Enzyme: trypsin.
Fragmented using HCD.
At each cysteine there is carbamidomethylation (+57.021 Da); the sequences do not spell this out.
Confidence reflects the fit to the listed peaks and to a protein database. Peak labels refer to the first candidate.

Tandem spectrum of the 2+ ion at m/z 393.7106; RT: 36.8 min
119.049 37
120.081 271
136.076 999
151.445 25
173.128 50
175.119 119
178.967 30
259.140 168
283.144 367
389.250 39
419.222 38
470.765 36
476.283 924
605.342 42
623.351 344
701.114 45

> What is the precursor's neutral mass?
785.407 Da. Working: subtract the proton mass 1.00728 from the m/z, then multiply by 2.

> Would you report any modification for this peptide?
None to report.

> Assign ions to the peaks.
120.081 = F immonium | 136.076 = Y immonium | 175.119 = y1 | 259.140 = y2-NH3 | 283.144 = a2 | 389.250 = y3 | 476.283 = y4 | 605.342 = y5-H2O | 623.351 = y5

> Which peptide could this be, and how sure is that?
YFSITR - confident

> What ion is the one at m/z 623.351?
The m/z 623.351 peak is y5, meaning the last 5 residues (FSITR), charge 1+.

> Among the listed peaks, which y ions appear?
y1, y3, y4 and y5.